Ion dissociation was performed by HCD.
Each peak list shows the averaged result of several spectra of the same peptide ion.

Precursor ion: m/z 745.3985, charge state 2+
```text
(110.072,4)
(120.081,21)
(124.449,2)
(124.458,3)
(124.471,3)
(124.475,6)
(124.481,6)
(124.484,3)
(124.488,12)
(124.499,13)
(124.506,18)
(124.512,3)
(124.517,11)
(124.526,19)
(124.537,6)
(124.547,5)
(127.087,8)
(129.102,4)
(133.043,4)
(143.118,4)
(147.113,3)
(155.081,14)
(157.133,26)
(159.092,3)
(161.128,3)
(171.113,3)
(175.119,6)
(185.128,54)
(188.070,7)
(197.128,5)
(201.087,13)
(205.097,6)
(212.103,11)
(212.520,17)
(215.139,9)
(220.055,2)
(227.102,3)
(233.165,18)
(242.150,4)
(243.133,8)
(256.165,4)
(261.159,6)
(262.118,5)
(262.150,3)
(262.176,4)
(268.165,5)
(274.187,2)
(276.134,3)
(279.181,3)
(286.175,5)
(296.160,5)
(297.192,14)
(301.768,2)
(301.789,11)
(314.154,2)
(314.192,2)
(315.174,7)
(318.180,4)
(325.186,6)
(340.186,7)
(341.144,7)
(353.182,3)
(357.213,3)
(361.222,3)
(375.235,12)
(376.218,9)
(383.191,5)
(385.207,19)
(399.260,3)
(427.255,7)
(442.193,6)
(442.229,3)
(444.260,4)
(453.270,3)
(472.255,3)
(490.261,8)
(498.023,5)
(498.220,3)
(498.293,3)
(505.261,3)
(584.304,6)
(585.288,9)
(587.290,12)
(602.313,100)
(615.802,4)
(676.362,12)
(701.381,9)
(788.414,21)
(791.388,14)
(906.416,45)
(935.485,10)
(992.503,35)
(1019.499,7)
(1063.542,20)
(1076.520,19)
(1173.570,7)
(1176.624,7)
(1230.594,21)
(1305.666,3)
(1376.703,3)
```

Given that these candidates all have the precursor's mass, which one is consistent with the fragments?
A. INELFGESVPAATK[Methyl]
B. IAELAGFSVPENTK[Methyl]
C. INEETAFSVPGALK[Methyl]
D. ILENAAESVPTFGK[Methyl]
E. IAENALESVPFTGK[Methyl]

B, i.e. IAELAGFSVPENTK[Methyl]. Matched ions (b and y): 3 for A, 16 for B, 3 for C, 2 for D and 5 for E.

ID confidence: 99%
Annotation: 602.313 y5, 185.128 b2, 992.503 y9, 157.133 a2, 120.081 imm F, 788.414 y7, 1063.542 y10, 385.207 int AELA, 935.485 y8, 585.288 y5-NH3, 701.381 y6, 376.218 y3, 427.255 b4, 1176.624 y11, 341.144 int PEN, 442.193 int PENT, 584.304 y5-H2O, 296.160 b3-H2O, 286.175 a3, 143.118 y1-H2O, 262.176 y2, 242.150 int LAG, 399.260 a4, 1305.666 y12, 505.261 y4, 498.293 b5, 1376.703 y13, 161.128 y1, 276.134 int AGF